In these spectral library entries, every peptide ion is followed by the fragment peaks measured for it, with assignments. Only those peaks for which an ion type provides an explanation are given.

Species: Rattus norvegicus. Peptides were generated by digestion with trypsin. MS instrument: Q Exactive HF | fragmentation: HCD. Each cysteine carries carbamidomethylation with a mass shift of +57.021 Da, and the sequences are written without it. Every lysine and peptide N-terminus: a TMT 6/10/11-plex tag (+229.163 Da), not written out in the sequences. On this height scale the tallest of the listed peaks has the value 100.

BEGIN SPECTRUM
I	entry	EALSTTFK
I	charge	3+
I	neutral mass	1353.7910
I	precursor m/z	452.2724
(102.055,5%) (immonium E)
(120.081,34%) (immonium F)
(230.171,97%) (tag ion)
(359.213,3%) (b1)
(376.276,100%) (y1)
(430.253,16%) (b2)
(523.343,20%) (y2)
(543.334,19%) (b3)
(612.354,5%) (b4-H2O)
(624.390,5%) (y3)
(630.363,8%) (b4)
END SPECTRUM
Assignment confidence: 99%

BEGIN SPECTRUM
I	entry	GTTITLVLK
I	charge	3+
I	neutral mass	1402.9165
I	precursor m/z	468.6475
(185.165,11%) (int(LV-CO))
(187.144,8%) (int(TI-CO))
(197.129,2%) (int(TI-H2O))
(213.160,4%) (int(LV))
(215.139,6%) (int(TI))
(230.171,13%) (tag ion)
(245.185,2%) (y2++)
(287.191,1%) (b1)
(359.251,1%) (y1-NH3)
(376.276,79%) (y1)
(388.239,4%) (b2)
(461.293,2%) (a3)
(471.277,4%) (b3-H2O)
(489.286,32%) (b3)
(489.359,100%) (y2)
(574.379,6%) (a4)
(584.362,2%) (b4-H2O)
(588.429,36%) (y3)
(602.372,27%) (b4)
(675.425,3%) (a5)
(685.410,43%) (b5-H2O)
(701.514,7%) (y4)
(703.420,48%) (b5)
(788.510,4%) (a6)
(798.493,7%) (b6-H2O)
(802.564,3%) (y5)
(816.504,25%) (b6)
(915.574,4%) (b7)
END SPECTRUM
Assignment confidence: 99%

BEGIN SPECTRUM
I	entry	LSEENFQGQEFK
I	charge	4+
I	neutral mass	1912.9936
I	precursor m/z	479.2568
(102.055,3%) (immonium E)
(120.081,41%) (immonium F)
(230.171,34%) (tag ion)
(315.260,7%) (a1)
(326.691,2%) (y3++)
(343.255,17%) (b1)
(359.241,23%) (y1-NH3)
(376.275,30%) (y1)
(382.207,4%) (y4-NH3++)
(390.719,100%) (y4++)
(410.240,2%) (y5-H2O++)
(419.244,3%) (y5++)
(430.288,7%) (b2)
(474.269,23%) (y6-H2O++)
(652.376,3%) (y3)
(780.432,6%) (y4)
END SPECTRUM
Assignment confidence: 85%

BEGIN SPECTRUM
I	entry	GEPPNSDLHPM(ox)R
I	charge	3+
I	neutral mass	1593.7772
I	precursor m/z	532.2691
(102.056,5%) (immonium E)
(110.072,100%) (immonium H)
(112.088,12%) (immonium R-NH3)
(157.109,5%) (y1-H2O)
(158.093,8%) (y1-NH3)
(175.119,58%) (y1)
(230.171,40%) (tag ion)
(246.638,10%) (y4-CH4SO++)
(278.639,12%) (y4++)
(287.194,5%) (b1)
(309.156,8%) (int(PPN))
(355.209,67%) (y3-CH4SO)
(388.239,8%) (a2)
(416.235,98%) (b2)
(419.207,55%) (y3)
(492.269,40%) (y4-CH4SO)
(510.938,9%) (precursor-CH4SO+++)
(511.271,17%) (precursor-CH4SO+++ isotope)
(513.284,52%) (b3)
(556.268,13%) (y4)
(588.797,9%) (b9++)
(605.352,20%) (y5-CH4SO)
(669.354,7%) (y5)
(724.389,9%) (b5)
(871.423,7%) (y7)
(908.433,10%) (b7-H2O)
(909.433,12%) (b7-NH3)
(921.459,10%) (y8-CH4SO)
(926.438,41%) (b7)
(1039.519,26%) (b8)
END SPECTRUM
Assignment confidence: 99%